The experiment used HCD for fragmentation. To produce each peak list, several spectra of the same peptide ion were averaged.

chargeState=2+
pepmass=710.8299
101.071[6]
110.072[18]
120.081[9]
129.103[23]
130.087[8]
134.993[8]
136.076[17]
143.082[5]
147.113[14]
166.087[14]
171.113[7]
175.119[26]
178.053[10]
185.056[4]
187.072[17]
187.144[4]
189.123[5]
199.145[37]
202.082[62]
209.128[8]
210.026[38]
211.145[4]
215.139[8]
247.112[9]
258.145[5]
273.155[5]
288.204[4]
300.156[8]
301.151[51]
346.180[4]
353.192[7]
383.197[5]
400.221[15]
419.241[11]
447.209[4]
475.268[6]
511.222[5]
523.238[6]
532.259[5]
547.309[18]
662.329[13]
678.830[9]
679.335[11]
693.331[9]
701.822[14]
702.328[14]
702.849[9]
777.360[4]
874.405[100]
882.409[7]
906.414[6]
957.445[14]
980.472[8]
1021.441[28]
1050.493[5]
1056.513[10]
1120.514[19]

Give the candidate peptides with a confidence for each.
SNVVM[Oxidation]PDDGAPFR (very high, 99%)

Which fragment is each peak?
imm(F) at 120.081 | y1 at 175.119 | b2-17 at 185.056 | internal-VV at 199.145 | b2 at 202.082 | internal-VM[Oxidation] at 247.112 | a3 at 273.155 | b3 at 301.151 | internal-VVM[Oxidation] at 346.180 | b4-17 at 383.197 | b4 at 400.221 | y3 at 419.241 | y9^2 at 511.222 | y6 at 662.329 | prec-64^2 at 678.830 | prec-64^2 isotope at 679.335 | prec-18^2 at 701.822 | prec-18^2 isotope at 702.328 | y7 at 777.360 | y8 at 874.405 | y9-64 at 957.445 | y9 at 1021.441 | y10-64 at 1056.513 | y10 at 1120.514